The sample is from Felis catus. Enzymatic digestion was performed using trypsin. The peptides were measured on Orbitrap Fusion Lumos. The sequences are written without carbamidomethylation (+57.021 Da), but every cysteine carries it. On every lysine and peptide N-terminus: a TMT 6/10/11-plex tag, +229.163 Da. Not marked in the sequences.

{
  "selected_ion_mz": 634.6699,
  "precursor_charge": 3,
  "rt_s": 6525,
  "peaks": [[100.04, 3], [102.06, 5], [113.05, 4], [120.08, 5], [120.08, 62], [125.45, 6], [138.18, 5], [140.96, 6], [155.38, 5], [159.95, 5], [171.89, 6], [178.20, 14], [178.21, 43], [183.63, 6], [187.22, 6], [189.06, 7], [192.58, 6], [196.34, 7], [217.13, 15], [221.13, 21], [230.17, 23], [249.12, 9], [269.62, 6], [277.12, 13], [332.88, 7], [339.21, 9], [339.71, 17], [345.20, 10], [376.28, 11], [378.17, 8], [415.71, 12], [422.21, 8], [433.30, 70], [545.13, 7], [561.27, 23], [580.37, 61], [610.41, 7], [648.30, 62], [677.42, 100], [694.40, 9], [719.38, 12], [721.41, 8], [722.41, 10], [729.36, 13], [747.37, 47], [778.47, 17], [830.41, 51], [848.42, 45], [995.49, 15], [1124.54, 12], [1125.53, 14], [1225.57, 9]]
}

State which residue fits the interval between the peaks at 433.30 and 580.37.
The two peaks differ by 147.07; this matches phenylalanine (F), residue mass 147.07.

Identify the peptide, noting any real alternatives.
DSESVTFETPFGK
Confidence: 0.99

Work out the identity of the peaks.
- y1, 376.28
- y2, 433.30
- y3, 580.37
- y4, 677.42
- y4++, 339.21
- y5, 778.47
- b1, 345.20
- b3, 561.27
- b4, 648.30
- b5, 747.37
- b6, 848.42
- b7, 995.49
- b8, 1124.54
- b9, 1225.57
- b5-H2O, 729.36
- b6-H2O, 830.41
- a5, 719.38
- internal TF-CO, 221.13
- internal TF, 249.12
- internal FE, 277.12
- internal TFE, 378.17
- immonium E, 102.06
- immonium F, 120.08
- intact tag, 230.17